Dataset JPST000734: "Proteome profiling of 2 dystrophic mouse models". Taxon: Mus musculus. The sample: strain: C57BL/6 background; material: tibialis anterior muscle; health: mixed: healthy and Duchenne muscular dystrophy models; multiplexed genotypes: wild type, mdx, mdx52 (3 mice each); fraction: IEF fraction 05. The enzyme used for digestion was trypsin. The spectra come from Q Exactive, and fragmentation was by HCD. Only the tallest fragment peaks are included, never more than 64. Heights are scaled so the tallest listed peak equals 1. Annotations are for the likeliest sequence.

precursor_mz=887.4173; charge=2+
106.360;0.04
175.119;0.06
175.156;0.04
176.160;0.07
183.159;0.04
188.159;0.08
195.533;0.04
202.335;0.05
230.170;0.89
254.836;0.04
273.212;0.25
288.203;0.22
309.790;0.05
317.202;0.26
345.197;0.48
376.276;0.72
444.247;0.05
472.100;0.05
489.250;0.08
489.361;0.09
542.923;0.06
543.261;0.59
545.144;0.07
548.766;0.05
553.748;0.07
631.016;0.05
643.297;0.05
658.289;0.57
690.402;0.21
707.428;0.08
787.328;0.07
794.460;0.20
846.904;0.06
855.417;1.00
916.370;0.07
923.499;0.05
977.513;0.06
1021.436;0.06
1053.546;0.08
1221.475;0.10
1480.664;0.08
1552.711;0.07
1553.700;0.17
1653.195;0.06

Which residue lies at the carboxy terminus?
It is lysine (K).

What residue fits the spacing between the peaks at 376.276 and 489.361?
The match is leucine or isoleucine (L/I): gap 113.085, residue mass 113.084.

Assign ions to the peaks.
[(376.276, "y1"), (489.361, "y2"), (707.428, "y3"), (794.460, "y4"), (923.499, "y5"), (345.197, "b1"), (690.402, "y3-17"), (543.261, "b3-64"), (658.289, "b4-64"), (787.328, "b5-64"), (916.370, "b6-64"), (1221.475, "b8-64"), (317.202, "a1"), (855.417, "p-64^2"), (230.170, "tag ion")]

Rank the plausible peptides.
[TMT6plex]-DM[Oxidation]DDEESW[Dioxidation]IK[TMT6plex]
Conf.: good

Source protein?
Spectrin alpha chain, non-erythrocytic 1 (Sptan1, P16546), residues 1772 to 1781.